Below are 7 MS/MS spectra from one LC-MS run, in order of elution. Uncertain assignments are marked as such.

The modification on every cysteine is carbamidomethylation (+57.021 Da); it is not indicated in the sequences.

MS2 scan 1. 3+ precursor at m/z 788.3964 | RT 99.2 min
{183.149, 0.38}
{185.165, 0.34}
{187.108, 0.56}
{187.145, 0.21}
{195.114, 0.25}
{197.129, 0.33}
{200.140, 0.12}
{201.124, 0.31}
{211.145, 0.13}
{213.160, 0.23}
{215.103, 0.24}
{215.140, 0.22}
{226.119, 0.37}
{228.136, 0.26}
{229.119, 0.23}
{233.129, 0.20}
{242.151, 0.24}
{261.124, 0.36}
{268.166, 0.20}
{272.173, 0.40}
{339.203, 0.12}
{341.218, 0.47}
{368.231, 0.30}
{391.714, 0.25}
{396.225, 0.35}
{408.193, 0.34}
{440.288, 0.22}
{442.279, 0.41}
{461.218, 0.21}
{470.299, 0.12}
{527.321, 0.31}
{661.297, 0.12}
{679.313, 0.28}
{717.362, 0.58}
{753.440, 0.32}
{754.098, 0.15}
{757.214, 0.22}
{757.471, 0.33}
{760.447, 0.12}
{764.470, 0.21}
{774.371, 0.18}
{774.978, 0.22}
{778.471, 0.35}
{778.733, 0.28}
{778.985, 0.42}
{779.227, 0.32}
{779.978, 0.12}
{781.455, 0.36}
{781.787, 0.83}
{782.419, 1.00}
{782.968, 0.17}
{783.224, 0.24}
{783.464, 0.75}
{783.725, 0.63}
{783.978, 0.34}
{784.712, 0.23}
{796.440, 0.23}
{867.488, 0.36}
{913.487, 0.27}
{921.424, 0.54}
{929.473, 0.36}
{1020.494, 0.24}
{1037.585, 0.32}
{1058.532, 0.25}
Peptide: (+26)-AIDDHTLEVTLSEPVPYFYK - very low
Matched peaks:
{183.149, 0.38} <a_2>
{185.165, 0.34} <n/a>
{187.108, 0.56} <n/a>
{187.145, 0.21} <n/a>
{195.114, 0.25} <n/a>
{197.129, 0.33} <n/a>
{200.140, 0.12} <n/a>
{201.124, 0.31} <n/a>
{211.145, 0.13} <b_2>
{213.160, 0.23} <n/a>
{215.103, 0.24} <n/a>
{215.140, 0.22} <n/a>
{226.119, 0.37} <n/a>
{228.136, 0.26} <n/a>
{229.119, 0.23} <n/a>
{233.129, 0.20} <n/a>
{242.151, 0.24} <n/a>
{261.124, 0.36} <n/a>
{268.166, 0.20} <n/a>
{272.173, 0.40} <n/a>
{339.203, 0.12} <n/a>
{341.218, 0.47} <n/a>
{368.231, 0.30} <n/a>
{391.714, 0.25} <n/a>
{396.225, 0.35} <n/a>
{408.193, 0.34} <n/a>
{440.288, 0.22} <n/a>
{442.279, 0.41} <n/a>
{461.218, 0.21} <b_8^2>
{470.299, 0.12} <n/a>
{527.321, 0.31} <n/a>
{661.297, 0.12} <b_6-H2O>
{679.313, 0.28} <b_6>
{717.362, 0.58} <y_5>
{753.440, 0.32} <n/a>
{754.098, 0.15} <n/a>
{757.214, 0.22} <n/a>
{757.471, 0.33} <n/a>
{760.447, 0.12} <n/a>
{764.470, 0.21} <n/a>
{774.371, 0.18} <b_14^2>
{774.978, 0.22} <n/a>
{778.471, 0.35} <n/a>
{778.733, 0.28} <n/a>
{778.985, 0.42} <n/a>
{779.227, 0.32} <n/a>
{779.978, 0.12} <n/a>
{781.455, 0.36} <n/a>
{781.787, 0.83} <n/a>
{782.419, 1.00} <n/a>
{782.968, 0.17} <n/a>
{783.224, 0.24} <n/a>
{783.464, 0.75} <n/a>
{783.725, 0.63} <n/a>
{783.978, 0.34} <n/a>
{784.712, 0.23} <n/a>
{796.440, 0.23} <n/a>
{867.488, 0.36} <n/a>
{913.487, 0.27} <y_7>
{921.424, 0.54} <b_8>
{929.473, 0.36} <n/a>
{1020.494, 0.24} <b_9>
{1037.585, 0.32} <n/a>
{1058.532, 0.25} <n/a>

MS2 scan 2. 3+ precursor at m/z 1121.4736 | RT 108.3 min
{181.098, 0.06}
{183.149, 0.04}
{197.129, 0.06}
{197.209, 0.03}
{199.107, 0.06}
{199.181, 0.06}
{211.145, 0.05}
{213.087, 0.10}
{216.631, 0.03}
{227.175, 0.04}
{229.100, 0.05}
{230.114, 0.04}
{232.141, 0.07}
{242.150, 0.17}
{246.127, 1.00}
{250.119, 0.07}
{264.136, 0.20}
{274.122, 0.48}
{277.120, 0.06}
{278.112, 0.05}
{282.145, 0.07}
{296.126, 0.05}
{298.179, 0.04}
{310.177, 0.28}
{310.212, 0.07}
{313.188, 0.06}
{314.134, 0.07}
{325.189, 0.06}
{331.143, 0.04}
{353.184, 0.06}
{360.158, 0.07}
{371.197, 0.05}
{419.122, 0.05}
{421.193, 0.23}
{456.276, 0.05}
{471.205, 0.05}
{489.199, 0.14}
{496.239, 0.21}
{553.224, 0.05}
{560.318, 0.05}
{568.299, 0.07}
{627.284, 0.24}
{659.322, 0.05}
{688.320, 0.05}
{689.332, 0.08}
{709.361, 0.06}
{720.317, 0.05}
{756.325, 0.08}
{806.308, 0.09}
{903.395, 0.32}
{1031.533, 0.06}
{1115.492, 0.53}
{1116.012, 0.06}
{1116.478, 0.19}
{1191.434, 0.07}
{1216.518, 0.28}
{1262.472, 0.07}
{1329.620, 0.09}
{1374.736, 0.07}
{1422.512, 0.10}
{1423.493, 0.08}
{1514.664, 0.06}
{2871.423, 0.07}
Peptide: CIFCGLCEEACPTTAIQLTPDFEMGEYK + a sodium ion in place of a proton (+21.982 Da) (site open) - low
Matched peaks:
{181.098, 0.06} <int(PT-H2O)>
{183.149, 0.04} <n/a>
{197.129, 0.06} <n/a>
{197.209, 0.03} <n/a>
{199.107, 0.06} <int(PT)>
{199.181, 0.06} <n/a>
{211.145, 0.05} <n/a>
{213.087, 0.10} <int(PD)>
{216.631, 0.03} <n/a>
{227.175, 0.04} <n/a>
{229.100, 0.05} <n/a>
{230.114, 0.04} <n/a>
{232.141, 0.07} <n/a>
{242.150, 0.17} <int(IQ)>
{246.127, 1.00} <a_2>
{250.119, 0.07} <n/a>
{264.136, 0.20} <n/a>
{274.122, 0.48} <b_2>
{277.120, 0.06} <int(FE)>
{278.112, 0.05} <n/a>
{282.145, 0.07} <n/a>
{296.126, 0.05} <int(TPD-H2O)>
{298.179, 0.04} <n/a>
{310.177, 0.28} <y_2>
{310.212, 0.07} <n/a>
{313.188, 0.06} <int(AIQ)>
{314.134, 0.07} <int(TPD)>
{325.189, 0.06} <n/a>
{331.143, 0.04} <int(CGL)>
{353.184, 0.06} <n/a>
{360.158, 0.07} <int(PDF)>
{371.197, 0.05} <int(PTTA)>
{419.122, 0.05} <n/a>
{421.193, 0.23} <b_3>
{456.276, 0.05} <n/a>
{471.205, 0.05} <n/a>
{489.199, 0.14} <int(PDFE)>
{496.239, 0.21} <y_4>
{553.224, 0.05} <n/a>
{560.318, 0.05} <n/a>
{568.299, 0.07} <n/a>
{627.284, 0.24} <y_5>
{659.322, 0.05} <n/a>
{688.320, 0.05} <n/a>
{689.332, 0.08} <n/a>
{709.361, 0.06} <n/a>
{720.317, 0.05} <n/a>
{756.325, 0.08} <y_6>
{806.308, 0.09} <n/a>
{903.395, 0.32} <y_7>
{1031.533, 0.06} <n/a>
{1115.492, 0.53} <y_9>
{1116.012, 0.06} <n/a>
{1116.478, 0.19} <n/a>
{1191.434, 0.07} <b_9>
{1216.518, 0.28} <y_10>
{1262.472, 0.07} <b_10>
{1329.620, 0.09} <y_11>
{1374.736, 0.07} <n/a>
{1422.512, 0.10} <b_11>
{1423.493, 0.08} <n/a>
{1514.664, 0.06} <n/a>
{2871.423, 0.07} <n/a>

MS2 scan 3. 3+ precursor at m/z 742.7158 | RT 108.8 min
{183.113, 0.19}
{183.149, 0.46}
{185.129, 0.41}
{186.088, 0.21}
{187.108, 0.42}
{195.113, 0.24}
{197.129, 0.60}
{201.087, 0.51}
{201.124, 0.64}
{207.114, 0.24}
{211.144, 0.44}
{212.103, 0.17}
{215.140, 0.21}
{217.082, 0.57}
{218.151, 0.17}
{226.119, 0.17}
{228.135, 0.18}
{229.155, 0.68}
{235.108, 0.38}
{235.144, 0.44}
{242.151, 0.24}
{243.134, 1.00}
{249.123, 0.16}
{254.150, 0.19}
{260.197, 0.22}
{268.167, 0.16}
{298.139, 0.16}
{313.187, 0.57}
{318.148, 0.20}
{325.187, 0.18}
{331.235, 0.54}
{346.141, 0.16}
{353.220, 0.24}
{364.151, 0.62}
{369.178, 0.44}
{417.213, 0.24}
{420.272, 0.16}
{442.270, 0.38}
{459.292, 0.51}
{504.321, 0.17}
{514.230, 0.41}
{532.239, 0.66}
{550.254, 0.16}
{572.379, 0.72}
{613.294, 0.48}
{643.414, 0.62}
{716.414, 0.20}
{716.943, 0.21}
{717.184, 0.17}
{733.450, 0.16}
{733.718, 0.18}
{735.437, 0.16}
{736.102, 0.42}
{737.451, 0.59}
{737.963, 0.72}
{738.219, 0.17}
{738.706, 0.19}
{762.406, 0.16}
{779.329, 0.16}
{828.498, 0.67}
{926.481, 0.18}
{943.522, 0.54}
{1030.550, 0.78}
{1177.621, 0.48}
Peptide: EAYVSVLASEFSDGQALQALK - very high
Peptide ends: one end was not made by the enzyme
Matched peaks:
{183.113, 0.19} <n/a>
{183.149, 0.46} <n/a>
{185.129, 0.41} <n/a>
{186.088, 0.21} <n/a>
{187.108, 0.42} <n/a>
{195.113, 0.24} <n/a>
{197.129, 0.60} <n/a>
{201.087, 0.51} <b_2>
{201.124, 0.64} <n/a>
{207.114, 0.24} <n/a>
{211.144, 0.44} <n/a>
{212.103, 0.17} <n/a>
{215.140, 0.21} <n/a>
{217.082, 0.57} <n/a>
{218.151, 0.17} <n/a>
{226.119, 0.17} <n/a>
{228.135, 0.18} <n/a>
{229.155, 0.68} <n/a>
{235.108, 0.38} <n/a>
{235.144, 0.44} <n/a>
{242.151, 0.24} <n/a>
{243.134, 1.00} <n/a>
{249.123, 0.16} <n/a>
{254.150, 0.19} <n/a>
{260.197, 0.22} <y_2>
{268.167, 0.16} <n/a>
{298.139, 0.16} <n/a>
{313.187, 0.57} <int(QAL)>
{318.148, 0.20} <n/a>
{325.187, 0.18} <n/a>
{331.235, 0.54} <y_3>
{346.141, 0.16} <b_3-H2O>
{353.220, 0.24} <n/a>
{364.151, 0.62} <b_3>
{369.178, 0.44} <n/a>
{417.213, 0.24} <n/a>
{420.272, 0.16} <n/a>
{442.270, 0.38} <y_4-NH3>
{459.292, 0.51} <y_4>
{504.321, 0.17} <n/a>
{514.230, 0.41} <n/a>
{532.239, 0.66} <b_5-H2O>
{550.254, 0.16} <b_5>
{572.379, 0.72} <y_5>
{613.294, 0.48} <n/a>
{643.414, 0.62} <y_6>
{716.414, 0.20} <n/a>
{716.943, 0.21} <n/a>
{717.184, 0.17} <n/a>
{733.450, 0.16} <n/a>
{733.718, 0.18} <n/a>
{735.437, 0.16} <n/a>
{736.102, 0.42} <n/a>
{737.451, 0.59} <n/a>
{737.963, 0.72} <n/a>
{738.219, 0.17} <n/a>
{738.706, 0.19} <n/a>
{762.406, 0.16} <b_7>
{779.329, 0.16} <n/a>
{828.498, 0.67} <y_8>
{926.481, 0.18} <n/a>
{943.522, 0.54} <y_9>
{1030.550, 0.78} <y_10>
{1177.621, 0.48} <y_11>

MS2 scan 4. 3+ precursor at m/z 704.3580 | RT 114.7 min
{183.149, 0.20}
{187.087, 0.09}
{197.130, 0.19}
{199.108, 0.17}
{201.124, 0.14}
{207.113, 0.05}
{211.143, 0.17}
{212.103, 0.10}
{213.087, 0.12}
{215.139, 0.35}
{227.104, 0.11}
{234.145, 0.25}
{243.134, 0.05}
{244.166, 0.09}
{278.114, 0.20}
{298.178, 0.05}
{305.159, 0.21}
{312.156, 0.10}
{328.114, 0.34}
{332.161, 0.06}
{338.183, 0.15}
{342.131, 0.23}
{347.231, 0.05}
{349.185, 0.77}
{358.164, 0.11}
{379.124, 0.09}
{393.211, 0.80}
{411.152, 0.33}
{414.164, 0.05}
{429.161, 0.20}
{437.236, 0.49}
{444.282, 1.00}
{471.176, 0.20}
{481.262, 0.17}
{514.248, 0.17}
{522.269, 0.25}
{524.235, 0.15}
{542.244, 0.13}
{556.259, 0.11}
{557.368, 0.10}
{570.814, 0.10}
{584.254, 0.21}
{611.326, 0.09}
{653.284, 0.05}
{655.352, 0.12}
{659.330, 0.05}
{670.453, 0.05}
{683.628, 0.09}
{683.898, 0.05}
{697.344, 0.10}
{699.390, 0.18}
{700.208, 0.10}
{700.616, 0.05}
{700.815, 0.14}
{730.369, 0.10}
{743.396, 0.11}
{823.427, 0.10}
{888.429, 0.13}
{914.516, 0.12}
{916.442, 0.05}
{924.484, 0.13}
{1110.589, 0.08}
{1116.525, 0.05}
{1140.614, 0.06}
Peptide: ELPDDTLWPEDELIPLSK selected as M+1 - high
Matched peaks:
{183.149, 0.20} <n/a>
{187.087, 0.09} <n/a>
{197.130, 0.19} <n/a>
{199.108, 0.17} <n/a>
{201.124, 0.14} <n/a>
{207.113, 0.05} <n/a>
{211.143, 0.17} <n/a>
{212.103, 0.10} <n/a>
{213.087, 0.12} <n/a>
{215.139, 0.35} <a_2>
{227.104, 0.11} <n/a>
{234.145, 0.25} <y_2>
{243.134, 0.05} <b_2>
{244.166, 0.09} <n/a>
{278.114, 0.20} <n/a>
{298.178, 0.05} <n/a>
{305.159, 0.21} <n/a>
{312.156, 0.10} <n/a>
{328.114, 0.34} <n/a>
{332.161, 0.06} <n/a>
{338.183, 0.15} <n/a>
{342.131, 0.23} <n/a>
{347.231, 0.05} <y_3>
{349.185, 0.77} <n/a>
{358.164, 0.11} <n/a>
{379.124, 0.09} <n/a>
{393.211, 0.80} <n/a>
{411.152, 0.33} <n/a>
{414.164, 0.05} <n/a>
{429.161, 0.20} <n/a>
{437.236, 0.49} <n/a>
{444.282, 1.00} <y_4>
{471.176, 0.20} <n/a>
{481.262, 0.17} <n/a>
{514.248, 0.17} <n/a>
{522.269, 0.25} <n/a>
{524.235, 0.15} <n/a>
{542.244, 0.13} <n/a>
{556.259, 0.11} <n/a>
{557.368, 0.10} <y_5>
{570.814, 0.10} <y_10^2>
{584.254, 0.21} <n/a>
{611.326, 0.09} <n/a>
{653.284, 0.05} <b_6-H2O>
{655.352, 0.12} <n/a>
{659.330, 0.05} <n/a>
{670.453, 0.05} <y_6>
{683.628, 0.09} <n/a>
{683.898, 0.05} <n/a>
{697.344, 0.10} <n/a>
{699.390, 0.18} <n/a>
{700.208, 0.10} <n/a>
{700.616, 0.05} <n/a>
{700.815, 0.14} <n/a>
{730.369, 0.10} <n/a>
{743.396, 0.11} <n/a>
{823.427, 0.10} <n/a>
{888.429, 0.13} <n/a>
{914.516, 0.12} <y_8>
{916.442, 0.05} <n/a>
{924.484, 0.13} <n/a>
{1110.589, 0.08} <n/a>
{1116.525, 0.05} <n/a>
{1140.614, 0.06} <y_10>

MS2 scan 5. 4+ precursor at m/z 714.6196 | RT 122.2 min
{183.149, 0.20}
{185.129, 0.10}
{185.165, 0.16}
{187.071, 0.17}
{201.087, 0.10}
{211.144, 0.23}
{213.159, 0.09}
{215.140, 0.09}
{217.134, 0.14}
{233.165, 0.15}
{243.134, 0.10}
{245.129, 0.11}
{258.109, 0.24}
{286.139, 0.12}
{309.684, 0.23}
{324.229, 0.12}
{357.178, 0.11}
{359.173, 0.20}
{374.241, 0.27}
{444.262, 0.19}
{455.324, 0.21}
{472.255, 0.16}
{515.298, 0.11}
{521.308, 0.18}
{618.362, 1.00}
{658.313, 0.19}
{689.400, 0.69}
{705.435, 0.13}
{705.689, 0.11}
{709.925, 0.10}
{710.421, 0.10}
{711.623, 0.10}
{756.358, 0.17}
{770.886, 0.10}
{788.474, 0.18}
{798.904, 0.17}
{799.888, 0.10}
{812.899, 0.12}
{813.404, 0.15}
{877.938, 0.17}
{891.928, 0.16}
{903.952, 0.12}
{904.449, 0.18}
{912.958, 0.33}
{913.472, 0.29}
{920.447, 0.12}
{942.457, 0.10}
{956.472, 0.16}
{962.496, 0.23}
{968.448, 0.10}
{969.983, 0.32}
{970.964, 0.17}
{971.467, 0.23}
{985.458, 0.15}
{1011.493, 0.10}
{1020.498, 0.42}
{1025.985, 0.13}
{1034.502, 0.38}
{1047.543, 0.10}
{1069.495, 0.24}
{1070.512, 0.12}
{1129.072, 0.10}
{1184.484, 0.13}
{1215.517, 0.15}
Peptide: VGEALEYGIVGINTGIISNEVAPFGGIK, carrying a calcium ion in place of two protons (+37.947 Da) at an undetermined site - low
Matched peaks:
{183.149, 0.20} <n/a>
{185.129, 0.10} <n/a>
{185.165, 0.16} <n/a>
{187.071, 0.17} <n/a>
{201.087, 0.10} <n/a>
{211.144, 0.23} <n/a>
{213.159, 0.09} <n/a>
{215.140, 0.09} <n/a>
{217.134, 0.14} <n/a>
{233.165, 0.15} <n/a>
{243.134, 0.10} <n/a>
{245.129, 0.11} <n/a>
{258.109, 0.24} <int(GEA)>
{286.139, 0.12} <b_3>
{309.684, 0.23} <y_6^2>
{324.229, 0.12} <n/a>
{357.178, 0.11} <b_4>
{359.173, 0.20} <int(PFGG)>
{374.241, 0.27} <y_4>
{444.262, 0.19} <n/a>
{455.324, 0.21} <n/a>
{472.255, 0.16} <int(PFGGI)>
{515.298, 0.11} <n/a>
{521.308, 0.18} <y_5>
{618.362, 1.00} <y_6>
{658.313, 0.19} <n/a>
{689.400, 0.69} <y_7>
{705.435, 0.13} <n/a>
{705.689, 0.11} <n/a>
{709.925, 0.10} <n/a>
{710.421, 0.10} <n/a>
{711.623, 0.10} <n/a>
{756.358, 0.17} <n/a>
{770.886, 0.10} <y_15^2>
{788.474, 0.18} <y_8>
{798.904, 0.17} <n/a>
{799.888, 0.10} <n/a>
{812.899, 0.12} <n/a>
{813.404, 0.15} <n/a>
{877.938, 0.17} <n/a>
{891.928, 0.16} <n/a>
{903.952, 0.12} <y_18-H2O^2>
{904.449, 0.18} <y_18-NH3^2>
{912.958, 0.33} <y_18^2>
{913.472, 0.29} <n/a>
{920.447, 0.12} <n/a>
{942.457, 0.10} <n/a>
{956.472, 0.16} <n/a>
{962.496, 0.23} <y_19^2>
{968.448, 0.10} <n/a>
{969.983, 0.32} <n/a>
{970.964, 0.17} <n/a>
{971.467, 0.23} <n/a>
{985.458, 0.15} <n/a>
{1011.493, 0.10} <n/a>
{1020.498, 0.42} <n/a>
{1025.985, 0.13} <n/a>
{1034.502, 0.38} <n/a>
{1047.543, 0.10} <y_21^2>
{1069.495, 0.24} <y_10>
{1070.512, 0.12} <n/a>
{1129.072, 0.10} <y_22^2>
{1184.484, 0.13} <n/a>
{1215.517, 0.15} <n/a>

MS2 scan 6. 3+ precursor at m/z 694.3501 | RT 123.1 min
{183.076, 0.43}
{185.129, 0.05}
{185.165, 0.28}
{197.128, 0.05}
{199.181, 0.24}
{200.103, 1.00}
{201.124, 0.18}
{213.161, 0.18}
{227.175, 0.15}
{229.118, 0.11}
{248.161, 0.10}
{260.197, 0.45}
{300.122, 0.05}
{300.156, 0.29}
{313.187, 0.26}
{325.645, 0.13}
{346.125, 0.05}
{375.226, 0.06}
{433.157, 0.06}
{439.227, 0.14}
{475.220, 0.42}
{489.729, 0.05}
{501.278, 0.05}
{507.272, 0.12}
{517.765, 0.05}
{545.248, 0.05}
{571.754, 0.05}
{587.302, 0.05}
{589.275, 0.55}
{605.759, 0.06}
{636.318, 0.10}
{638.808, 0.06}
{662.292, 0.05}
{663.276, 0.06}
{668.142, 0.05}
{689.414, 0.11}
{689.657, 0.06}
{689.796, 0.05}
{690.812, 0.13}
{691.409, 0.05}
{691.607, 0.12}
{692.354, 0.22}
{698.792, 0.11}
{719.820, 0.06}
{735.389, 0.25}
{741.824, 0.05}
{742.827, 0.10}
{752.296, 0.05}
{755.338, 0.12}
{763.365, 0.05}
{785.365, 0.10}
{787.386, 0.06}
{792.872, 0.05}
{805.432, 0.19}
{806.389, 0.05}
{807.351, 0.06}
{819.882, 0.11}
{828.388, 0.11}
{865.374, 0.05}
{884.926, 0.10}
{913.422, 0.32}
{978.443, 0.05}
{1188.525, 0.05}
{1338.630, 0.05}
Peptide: AQLLADLADLDVLSTEDLK, carrying a calcium ion in place of two protons (+37.947 Da) at an undetermined site - high
Matched peaks:
{183.076, 0.43} <b_2-NH3>
{185.129, 0.05} <n/a>
{185.165, 0.28} <n/a>
{197.128, 0.05} <n/a>
{199.181, 0.24} <n/a>
{200.103, 1.00} <b_2>
{201.124, 0.18} <n/a>
{213.161, 0.18} <n/a>
{227.175, 0.15} <n/a>
{229.118, 0.11} <n/a>
{248.161, 0.10} <n/a>
{260.197, 0.45} <y_2>
{300.122, 0.05} <n/a>
{300.156, 0.29} <int(LAD)>
{313.187, 0.26} <b_3>
{325.645, 0.13} <n/a>
{346.125, 0.05} <int(TED)>
{375.226, 0.06} <y_3>
{433.157, 0.06} <int(STED)>
{439.227, 0.14} <n/a>
{475.220, 0.42} <n/a>
{489.729, 0.05} <n/a>
{501.278, 0.05} <n/a>
{507.272, 0.12} <n/a>
{517.765, 0.05} <n/a>
{545.248, 0.05} <n/a>
{571.754, 0.05} <n/a>
{587.302, 0.05} <y_5-H2O>
{589.275, 0.55} <n/a>
{605.759, 0.06} <n/a>
{636.318, 0.10} <n/a>
{638.808, 0.06} <n/a>
{662.292, 0.05} <n/a>
{663.276, 0.06} <n/a>
{668.142, 0.05} <n/a>
{689.414, 0.11} <n/a>
{689.657, 0.06} <n/a>
{689.796, 0.05} <n/a>
{690.812, 0.13} <n/a>
{691.409, 0.05} <n/a>
{691.607, 0.12} <n/a>
{692.354, 0.22} <y_6>
{698.792, 0.11} <n/a>
{719.820, 0.06} <n/a>
{735.389, 0.25} <n/a>
{741.824, 0.05} <n/a>
{742.827, 0.10} <n/a>
{752.296, 0.05} <n/a>
{755.338, 0.12} <n/a>
{763.365, 0.05} <b_7>
{785.365, 0.10} <n/a>
{787.386, 0.06} <n/a>
{792.872, 0.05} <y_14^2>
{805.432, 0.19} <y_7>
{806.389, 0.05} <n/a>
{807.351, 0.06} <n/a>
{819.882, 0.11} <y_15-NH3^2>
{828.388, 0.11} <y_15^2>
{865.374, 0.05} <n/a>
{884.926, 0.10} <y_16^2>
{913.422, 0.32} <n/a>
{978.443, 0.05} <n/a>
{1188.525, 0.05} <n/a>
{1338.630, 0.05} <n/a>

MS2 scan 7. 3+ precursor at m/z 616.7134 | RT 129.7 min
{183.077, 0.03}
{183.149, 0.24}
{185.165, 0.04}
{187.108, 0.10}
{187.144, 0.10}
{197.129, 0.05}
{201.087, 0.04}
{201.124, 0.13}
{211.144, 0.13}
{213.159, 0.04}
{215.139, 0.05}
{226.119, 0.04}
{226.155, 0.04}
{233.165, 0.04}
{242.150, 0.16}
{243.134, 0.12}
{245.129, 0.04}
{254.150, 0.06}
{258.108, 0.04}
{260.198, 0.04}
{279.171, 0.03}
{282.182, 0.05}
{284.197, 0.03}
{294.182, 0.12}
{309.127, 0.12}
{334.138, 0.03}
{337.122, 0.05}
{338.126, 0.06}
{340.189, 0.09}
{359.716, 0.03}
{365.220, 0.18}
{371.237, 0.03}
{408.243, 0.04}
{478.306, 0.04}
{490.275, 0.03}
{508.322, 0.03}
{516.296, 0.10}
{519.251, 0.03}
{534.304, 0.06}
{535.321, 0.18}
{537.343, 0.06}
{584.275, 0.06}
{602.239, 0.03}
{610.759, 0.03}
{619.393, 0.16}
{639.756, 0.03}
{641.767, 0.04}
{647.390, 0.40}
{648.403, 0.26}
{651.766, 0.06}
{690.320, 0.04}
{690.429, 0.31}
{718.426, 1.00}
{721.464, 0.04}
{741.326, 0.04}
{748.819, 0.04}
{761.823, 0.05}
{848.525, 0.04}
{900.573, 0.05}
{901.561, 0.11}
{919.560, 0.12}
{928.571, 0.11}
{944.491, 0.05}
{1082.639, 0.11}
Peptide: RYITLAPIATVLGLAFK selected as M+1 - very high
Matched peaks:
{183.077, 0.03} <n/a>
{183.149, 0.24} <int(PI-CO)>
{185.165, 0.04} <int(VL-CO)>
{187.108, 0.10} <n/a>
{187.144, 0.10} <int(IT-CO)>
{197.129, 0.05} <int(IT-H2O)>
{201.087, 0.04} <n/a>
{201.124, 0.13} <int(TV)>
{211.144, 0.13} <int(PI)>
{213.159, 0.04} <int(VL)>
{215.139, 0.05} <int(IT)>
{226.119, 0.04} <n/a>
{226.155, 0.04} <n/a>
{233.165, 0.04} <n/a>
{242.150, 0.16} <int(GLA)>
{243.134, 0.12} <n/a>
{245.129, 0.04} <n/a>
{254.150, 0.06} <n/a>
{258.108, 0.04} <n/a>
{260.198, 0.04} <n/a>
{279.171, 0.03} <n/a>
{282.182, 0.05} <int(LAP)>
{284.197, 0.03} <int(LGL)>
{294.182, 0.12} <y_2>
{309.127, 0.12} <n/a>
{334.138, 0.03} <n/a>
{337.122, 0.05} <n/a>
{338.126, 0.06} <n/a>
{340.189, 0.09} <n/a>
{359.716, 0.03} <b_6^2>
{365.220, 0.18} <y_3>
{371.237, 0.03} <n/a>
{408.243, 0.04} <b_7^2>
{478.306, 0.04} <y_4>
{490.275, 0.03} <n/a>
{508.322, 0.03} <n/a>
{516.296, 0.10} <b_4-H2O>
{519.251, 0.03} <n/a>
{534.304, 0.06} <b_4>
{535.321, 0.18} <y_5>
{537.343, 0.06} <n/a>
{584.275, 0.06} <n/a>
{602.239, 0.03} <n/a>
{610.759, 0.03} <n/a>
{619.393, 0.16} <a_5>
{639.756, 0.03} <n/a>
{641.767, 0.04} <n/a>
{647.390, 0.40} <b_5>
{648.403, 0.26} <y_6>
{651.766, 0.06} <n/a>
{690.320, 0.04} <n/a>
{690.429, 0.31} <a_6>
{718.426, 1.00} <b_6>
{721.464, 0.04} <n/a>
{741.326, 0.04} <n/a>
{748.819, 0.04} <n/a>
{761.823, 0.05} <n/a>
{848.525, 0.04} <y_8>
{900.573, 0.05} <a_8>
{901.561, 0.11} <y_9-H2O>
{919.560, 0.12} <y_9>
{928.571, 0.11} <b_8>
{944.491, 0.05} <n/a>
{1082.639, 0.11} <b_10-H2O>

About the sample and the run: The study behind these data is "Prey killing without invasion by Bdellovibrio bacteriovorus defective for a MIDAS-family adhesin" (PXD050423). Proteomics of empty E. coli prey bdelloplasts left after predation by a Bdellovibrio bacteriovorus mutant lacking the MIDAS adhesin gene bd0875. The aim was to show that predator proteins secreted during failed invasion remain in the dead prey. A single enriched sample was analysed. Protease for the digest: trypsin. Run on Q Exactive, fragmented with HCD.